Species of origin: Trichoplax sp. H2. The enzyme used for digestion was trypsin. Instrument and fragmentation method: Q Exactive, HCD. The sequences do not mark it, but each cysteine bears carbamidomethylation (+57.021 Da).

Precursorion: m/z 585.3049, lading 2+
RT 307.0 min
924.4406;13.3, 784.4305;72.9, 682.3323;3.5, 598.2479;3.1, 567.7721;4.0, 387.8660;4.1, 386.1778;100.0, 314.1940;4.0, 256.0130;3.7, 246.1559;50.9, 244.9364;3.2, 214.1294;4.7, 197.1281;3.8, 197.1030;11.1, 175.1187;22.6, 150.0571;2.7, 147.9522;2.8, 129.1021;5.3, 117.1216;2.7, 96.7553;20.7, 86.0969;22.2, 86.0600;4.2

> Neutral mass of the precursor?
Mass (neutral) 1168.595 Da, computed as (m/z − 1.00728) × 2.

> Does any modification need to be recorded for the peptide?
No.

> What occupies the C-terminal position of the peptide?
It is arginine (R).

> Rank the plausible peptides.
GRGDPQALEAR, very strong, 99%

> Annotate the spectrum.
386.1778: b(4); 784.4305: y(7); 246.1559: y(2); 175.1187: y(1); 86.0969: Imm-L/I; 197.1030: b(2)-NH3; 214.1294: b(2); 682.3323: b(7)

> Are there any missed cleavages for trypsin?
1, on the C-terminal side of R2.